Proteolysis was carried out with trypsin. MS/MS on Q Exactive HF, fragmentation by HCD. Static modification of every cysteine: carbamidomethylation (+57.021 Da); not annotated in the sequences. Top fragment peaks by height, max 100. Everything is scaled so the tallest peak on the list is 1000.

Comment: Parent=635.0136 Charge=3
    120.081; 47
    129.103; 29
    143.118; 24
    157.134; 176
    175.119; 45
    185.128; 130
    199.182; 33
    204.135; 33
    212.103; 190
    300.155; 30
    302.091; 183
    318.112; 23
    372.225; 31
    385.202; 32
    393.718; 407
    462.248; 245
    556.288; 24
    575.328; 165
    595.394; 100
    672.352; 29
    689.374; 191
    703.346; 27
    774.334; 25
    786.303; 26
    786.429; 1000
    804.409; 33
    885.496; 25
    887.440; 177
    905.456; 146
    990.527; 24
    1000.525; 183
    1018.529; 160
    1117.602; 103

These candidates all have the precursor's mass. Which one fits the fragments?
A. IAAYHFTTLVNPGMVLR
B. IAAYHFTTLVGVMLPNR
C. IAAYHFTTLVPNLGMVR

C, peptide IAAYHFTTLVPNLGMVR.

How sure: near certain
Peak assignments:
120.081: imm(F)
157.134: a2
175.119: y1
185.128: b2
212.103: int(PN)
385.202: y7-NH3(2+)
393.718: y7(2+)
462.248: y4
556.288: b5
575.328: y5
672.352: y6-NH3
689.374: y6
703.346: b6
786.429: y7
804.409: b7
885.496: y8
887.440: b8-H2O
905.456: b8
1000.525: b9-H2O
1018.529: b9
1117.602: b10